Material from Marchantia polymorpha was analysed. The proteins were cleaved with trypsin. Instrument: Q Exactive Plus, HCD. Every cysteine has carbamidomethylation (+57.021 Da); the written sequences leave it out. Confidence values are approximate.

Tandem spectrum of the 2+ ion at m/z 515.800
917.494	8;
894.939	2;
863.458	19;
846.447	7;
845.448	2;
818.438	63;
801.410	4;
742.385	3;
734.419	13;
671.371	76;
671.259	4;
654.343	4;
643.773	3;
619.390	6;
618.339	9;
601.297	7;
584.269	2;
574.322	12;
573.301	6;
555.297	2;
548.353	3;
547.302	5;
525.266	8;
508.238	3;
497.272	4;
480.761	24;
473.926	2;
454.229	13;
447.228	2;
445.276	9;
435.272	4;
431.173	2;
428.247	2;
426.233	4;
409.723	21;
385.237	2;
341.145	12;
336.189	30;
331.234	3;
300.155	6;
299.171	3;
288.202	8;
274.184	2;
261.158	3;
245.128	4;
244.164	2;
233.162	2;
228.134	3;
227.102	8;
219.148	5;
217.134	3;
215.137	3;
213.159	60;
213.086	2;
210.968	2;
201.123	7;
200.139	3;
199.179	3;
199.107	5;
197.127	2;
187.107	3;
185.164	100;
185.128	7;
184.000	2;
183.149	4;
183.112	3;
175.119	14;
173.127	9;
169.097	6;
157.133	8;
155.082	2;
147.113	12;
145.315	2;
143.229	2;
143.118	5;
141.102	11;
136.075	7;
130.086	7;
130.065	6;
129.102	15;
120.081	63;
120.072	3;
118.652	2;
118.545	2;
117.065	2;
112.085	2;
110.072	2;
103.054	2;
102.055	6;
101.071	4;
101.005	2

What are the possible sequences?
- LVFPENLAK | high, 99%

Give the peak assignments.
102.055 [E immonium], 120.081 [F immonium], 129.102 [y1-H2O], 130.086 [y1-NH3], 147.113 [y1], 157.133 [LA-CO internal], 185.128 [LA internal], 185.164 [a2], 199.107 [PE-CO internal], 200.139 [y2-H2O], 201.123 [y2-NH3], 213.159 [b2], 217.134 [FP-CO internal], 227.102 [PE internal], 228.134 [NL internal], 245.128 [FP internal], 299.171 [NLA internal], 331.234 [y3], 336.189 [y6++], 341.145 [PEN internal], 409.723 [y7++], 428.247 [y4-NH3], 445.276 [y4], 454.229 [PENL internal], 525.266 [PENLA internal], 574.322 [y5], 654.343 [y6-NH3], 671.371 [y6], 801.410 [y7-NH3], 818.438 [y7]
Likely also present: APEDALLFR/2 at m/z 516.28, with 169.097 [b2], 175.119 [y1], 435.272 [y3], 548.353 [y4], 619.390 [y5], 734.419 [y6], 863.458 [y7]